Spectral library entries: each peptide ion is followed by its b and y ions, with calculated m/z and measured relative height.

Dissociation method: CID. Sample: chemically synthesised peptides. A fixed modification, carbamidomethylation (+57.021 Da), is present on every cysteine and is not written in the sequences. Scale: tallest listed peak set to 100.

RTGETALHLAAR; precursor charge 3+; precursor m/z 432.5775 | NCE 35
158.092(5) "b3++"
175.119(22) "y1"
246.156(7) "y2"
273.138(3) "b5++"
284.172(100) "y5++"
308.656(2) "b6++"
315.178(2) "b3"
317.193(67) "y3"
340.714(19) "y6++"
365.198(3) "b7++"
376.232(6) "y7++"
426.756(3) "y8++"
433.728(5) "b8++"
444.220(16) "b4"
490.270(31) "b9++"
491.277(4) "y9++"
519.788(5) "y10++"
525.788(16) "b10++"
545.268(10) "b5"
561.307(6) "b11++"
567.336(64) "y5"
570.312(10) "y11++"
616.305(52) "b6"
680.420(10) "y6"
729.389(99) "b7"
751.457(2) "y7"
866.448(2) "b8"

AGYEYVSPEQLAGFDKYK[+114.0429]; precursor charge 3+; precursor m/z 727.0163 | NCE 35
261.156(6) "y1"
276.661(1) "y3++"
292.129(4) "b3"
421.172(10) "b4"
424.219(9) "y2"
436.219(3) "y6++"
471.738(5) "y7++"
528.280(4) "y8++"
552.314(5) "y3"
584.235(22) "b5"
592.309(6) "y9++"
656.830(3) "y10++"
667.341(15) "y4"
683.304(55) "b6"
705.357(33) "y11++"
748.873(85) "y12++"
770.336(11) "b7"
798.407(87) "y13++"
814.409(15) "y5"
867.388(3) "b8"
871.431(29) "y6"
878.415(2) "b16++"
879.938(100) "y14++"
942.468(10) "y7"
944.460(53) "y15++"
959.947(12) "b17++"
996.431(5) "b9"
1025.991(8) "y16++"
1054.502(5) "y17++"
1055.552(3) "y8"
1124.490(6) "b10"
1183.611(1) "y9"
1237.573(3) "b11"
1365.632(1) "b13"

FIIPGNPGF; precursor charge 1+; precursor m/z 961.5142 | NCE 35
320.160(6) "y3"
434.203(2) "y4"
588.278(100) "y6"
642.361(25) "b6"
701.362(22) "y7"
739.414(1) "b7"
796.435(4) "b8"

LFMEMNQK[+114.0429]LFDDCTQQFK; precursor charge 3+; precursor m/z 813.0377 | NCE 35
261.160(7) "b2"
294.181(3) "y2"
392.200(2) "b3"
422.240(3) "y3"
463.705(1) "y7++"
521.243(4) "b4"
550.298(3) "y4"
568.765(3) "b8++"
594.753(6) "y9++"
625.307(4) "b9++"
651.346(9) "y5"
652.283(4) "b5"
698.841(5) "b10++"
756.355(7) "b11++"
766.326(4) "b6"
772.364(9) "y11++"
836.393(3) "y12++"
893.415(13) "y13++"
894.385(8) "b7"
926.404(9) "y7"
944.407(2) "b14++"
958.935(13) "y14++"
1008.437(3) "b15++"
1023.456(29) "y15++"
1041.431(15) "y8"
1072.466(7) "b16++"
1088.977(100) "y16++"
1136.523(5) "b8"
1146.000(8) "b17++"
1162.511(9) "y17++"
1188.499(10) "y9"
1249.607(2) "b9"
1301.583(3) "y10"

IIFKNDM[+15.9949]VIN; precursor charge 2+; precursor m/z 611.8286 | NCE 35
227.175(30) "b2"
246.145(28) "y2"
345.213(14) "y3"
374.244(11) "b3"
439.726(6) "b7++"
489.260(16) "b8++"
492.249(3) "y4"
498.745(27) "y8++"
502.339(8) "b4"
545.802(16) "b9++"
555.287(17) "y9++"
721.319(9) "y6"
731.409(8) "b6"
849.413(12) "y7"
878.444(19) "b7"
977.512(64) "b8"
996.482(100) "y8"
1109.566(2) "y9"